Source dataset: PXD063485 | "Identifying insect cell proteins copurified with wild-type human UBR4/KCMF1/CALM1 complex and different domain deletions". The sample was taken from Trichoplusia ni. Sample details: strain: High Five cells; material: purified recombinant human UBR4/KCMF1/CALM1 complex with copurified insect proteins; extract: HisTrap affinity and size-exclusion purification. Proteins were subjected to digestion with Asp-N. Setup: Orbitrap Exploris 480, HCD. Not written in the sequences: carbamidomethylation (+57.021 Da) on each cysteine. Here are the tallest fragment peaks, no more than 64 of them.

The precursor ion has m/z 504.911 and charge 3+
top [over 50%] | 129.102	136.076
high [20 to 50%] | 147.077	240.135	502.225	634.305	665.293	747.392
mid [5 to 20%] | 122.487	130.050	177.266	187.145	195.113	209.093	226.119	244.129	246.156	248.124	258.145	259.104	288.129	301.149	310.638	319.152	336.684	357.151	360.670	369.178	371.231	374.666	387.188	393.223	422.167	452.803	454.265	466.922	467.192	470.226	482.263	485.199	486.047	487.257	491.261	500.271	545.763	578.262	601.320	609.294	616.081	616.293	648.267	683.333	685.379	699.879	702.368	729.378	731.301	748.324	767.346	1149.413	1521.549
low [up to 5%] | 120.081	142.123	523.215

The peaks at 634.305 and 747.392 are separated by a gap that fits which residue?
Gap 113.087: leucine or isoleucine (L/I), residue mass 113.084.

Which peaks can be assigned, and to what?
147.077 = y1 +Q, 248.124 = y2 +T, 634.305 = y5 +EKE, 747.392 = y6 +I, 244.129 = b2 +DK, 502.225 = b5 +SGN, 665.293 = b6 +Y, 130.050 = y1-NH3, 616.293 = y5-H2O, 729.378 = y6-H2O, 226.119 = b2-H2O, 485.199 = b5-NH3, 648.267 = b6-NH3, 748.324 = b7-H2O, 374.666 = b7-H2O++, 240.135 = internal-EK-H2O, 258.145 = internal-EK, 259.104 = internal-SGN, 369.178 = internal-EKE-H2O, 371.231 = internal-IEK, 387.188 = internal-EKE, 422.167 = internal-SGNY, 500.271 = internal-IEKE, 136.076 = imm Y

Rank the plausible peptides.
1. DKSGNYTIEKETQ | high

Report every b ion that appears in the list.
b2, b5 and b6.

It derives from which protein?
Protein 4.1 homolog isoform X1 (LOC113494423, A0A7E5VJS5), residues 2651 to 2663.

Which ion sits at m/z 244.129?
It is b2 at m/z 244.129: the first 2 residues (DK), charge 1+.

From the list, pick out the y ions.
y1, y2, y5 and y6.